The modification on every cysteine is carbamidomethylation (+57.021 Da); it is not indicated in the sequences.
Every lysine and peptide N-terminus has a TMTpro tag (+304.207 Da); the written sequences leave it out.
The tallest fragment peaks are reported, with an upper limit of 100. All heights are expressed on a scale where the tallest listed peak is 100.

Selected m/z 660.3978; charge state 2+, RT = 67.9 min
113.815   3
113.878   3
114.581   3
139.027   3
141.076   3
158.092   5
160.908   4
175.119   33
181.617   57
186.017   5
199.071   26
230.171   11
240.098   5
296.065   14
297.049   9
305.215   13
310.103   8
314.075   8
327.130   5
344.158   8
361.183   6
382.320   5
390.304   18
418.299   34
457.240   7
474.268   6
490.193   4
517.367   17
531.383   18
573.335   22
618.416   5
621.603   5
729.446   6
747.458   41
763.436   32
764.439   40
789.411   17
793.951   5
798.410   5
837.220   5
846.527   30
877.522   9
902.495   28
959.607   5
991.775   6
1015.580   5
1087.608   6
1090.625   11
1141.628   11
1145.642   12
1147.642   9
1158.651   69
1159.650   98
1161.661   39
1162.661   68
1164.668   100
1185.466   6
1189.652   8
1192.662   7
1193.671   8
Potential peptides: {"LISEVIGER": "confident"}
Mods: only the fixed ones
Precursor mass error: +2.2 ppm
Share of listed intensity explained: 28%
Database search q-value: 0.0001
Residues whose order the peaks leave open: G7-E8
Identified fragments:
m/z 158.092: y1-17
m/z 175.119: y1
m/z 305.215: cleaved tag
m/z 344.158: y3-17
m/z 361.183: y3
m/z 390.304: a1
m/z 418.299: b1
m/z 457.240: y4-17
m/z 474.268: y4
m/z 531.383: b2
m/z 573.335: y5
m/z 618.416: b3
m/z 729.446: b4-18
m/z 747.458: b4
m/z 789.411: y7
m/z 846.527: b5
m/z 902.495: y8
m/z 959.607: b6

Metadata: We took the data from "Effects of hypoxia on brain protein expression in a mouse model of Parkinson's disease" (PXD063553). The sample is from Mus musculus. The study tests whether chronic continuous hypoxia (11% oxygen) prevents neurodegeneration in a mouse Parkinson's disease model made by intrastriatal injection of alpha-synuclein preformed fibrils, with alpha-synuclein monomer as the control. Substantia nigra proteomes and phosphoproteomes from four groups (monomer or fibril injection, each under normoxia or hypoxia) were quantified by TMTpro multiplexing. The sample: strain: C57BL/6J; material: substantia nigra; extract: phosphopeptide enrichment (Fe-NTA); method: TMTpro multiplex, Orbitrap LC-MS/MS; mixed conditions: alpha-synuclein monomer or preformed fibril injection, normoxia (21% oxygen) or hypoxia (11% oxygen). The digest was prepared with trypsin. Precursor fragmentation: HCD.